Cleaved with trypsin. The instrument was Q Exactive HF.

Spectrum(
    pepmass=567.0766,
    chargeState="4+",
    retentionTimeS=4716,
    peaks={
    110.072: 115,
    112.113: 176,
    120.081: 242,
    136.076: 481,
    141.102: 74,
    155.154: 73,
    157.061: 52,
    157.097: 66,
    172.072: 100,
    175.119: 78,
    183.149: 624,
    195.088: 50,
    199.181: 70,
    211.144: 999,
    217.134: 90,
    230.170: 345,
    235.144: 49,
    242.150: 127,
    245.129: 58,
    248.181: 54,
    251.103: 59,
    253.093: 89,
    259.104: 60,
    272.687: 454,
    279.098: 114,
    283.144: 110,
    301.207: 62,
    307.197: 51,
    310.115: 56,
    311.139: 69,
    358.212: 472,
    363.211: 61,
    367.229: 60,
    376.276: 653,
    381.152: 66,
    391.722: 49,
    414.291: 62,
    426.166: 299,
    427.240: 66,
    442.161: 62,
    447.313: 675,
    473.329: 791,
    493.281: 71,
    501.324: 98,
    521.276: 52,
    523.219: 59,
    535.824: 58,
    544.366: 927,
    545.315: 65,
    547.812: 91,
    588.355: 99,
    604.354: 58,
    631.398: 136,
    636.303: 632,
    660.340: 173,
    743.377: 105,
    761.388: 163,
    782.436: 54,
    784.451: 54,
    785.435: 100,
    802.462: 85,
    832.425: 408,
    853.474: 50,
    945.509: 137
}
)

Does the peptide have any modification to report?
Yes, record a TMT 6/10/11-plex tag on the N-terminus and a TMT 6/10/11-plex tag on K18.

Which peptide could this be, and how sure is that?
[TMT6plex]-SVEDTAILLGAIAGHDPK[TMT6plex]
Confidence in the match: 99%
Other contenders: n/a

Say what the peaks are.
[(376.276, "y(1)"), (473.329, "y(2)"), (588.355, "y(3)"), (363.211, "y(4)++"), (782.436, "y(5)"), (391.722, "y(5)++"), (853.474, "y(6)"), (427.240, "y(6)++"), (547.812, "y(9)++"), (604.354, "y(10)++"), (545.315, "b(3)"), (660.340, "b(4)"), (761.388, "b(5)"), (832.425, "b(6)"), (945.509, "b(7)"), (743.377, "b(5)-H2O"), (242.150, "internal LGA"), (310.115, "internal GHD"), (381.152, "internal AGHD"), (110.072, "immonium H"), (230.170, "cleaved tag")]

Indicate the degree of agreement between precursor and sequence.
Compared with the calculated m/z (567.0768), the error amounts to -0.4 ppm.

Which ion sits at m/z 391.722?
The peak at m/z 391.722 is the ion y(5)++, which here means the last 5 residues (GHDPK), charge 2+.

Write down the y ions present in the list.
y1, y2, y3, y4, y5, y6, y9 and y10.

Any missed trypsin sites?
No.